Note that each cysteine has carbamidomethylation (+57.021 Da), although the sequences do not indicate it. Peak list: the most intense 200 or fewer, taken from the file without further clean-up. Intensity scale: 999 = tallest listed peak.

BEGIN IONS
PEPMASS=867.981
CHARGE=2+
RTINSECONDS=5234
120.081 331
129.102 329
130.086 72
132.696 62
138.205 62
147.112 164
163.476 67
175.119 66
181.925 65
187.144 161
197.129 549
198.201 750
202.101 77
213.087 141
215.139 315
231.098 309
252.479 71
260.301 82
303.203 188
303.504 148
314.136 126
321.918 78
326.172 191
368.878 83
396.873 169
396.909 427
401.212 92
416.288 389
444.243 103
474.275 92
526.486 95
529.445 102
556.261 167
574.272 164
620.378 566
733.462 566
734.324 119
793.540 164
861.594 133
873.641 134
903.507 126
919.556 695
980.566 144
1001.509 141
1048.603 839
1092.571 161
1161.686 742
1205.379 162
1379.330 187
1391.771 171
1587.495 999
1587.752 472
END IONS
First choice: ITETELESVLGFLGVK
Conf.: confident
Explained intensity: 55% | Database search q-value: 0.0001 | Observed mass: 1733.947 Da
Peak assignments:
ion	m/z
Imm-F	120.081
y1-H2O	129.102
y1-NH3	130.086
y1	147.112
a2	187.144
b2-H2O	197.129
internal-TE-H2O	213.087
b2	215.139
internal-TE	231.098
y3	303.203
b3-H2O	326.172
y4	416.288
b5-H2O	556.261
b5	574.272
y6	620.378
y7	733.462
y9	919.556
y10	1048.603
y11	1161.686
y13	1391.771

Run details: Sample source (organism): Schistosoma mansoni. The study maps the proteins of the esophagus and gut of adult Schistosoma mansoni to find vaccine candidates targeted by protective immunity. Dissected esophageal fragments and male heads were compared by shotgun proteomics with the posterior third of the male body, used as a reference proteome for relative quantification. Recorded for this sample: material: esophageal fragment; time: adult, 45 days after mouse infection. The digest was prepared with trypsin.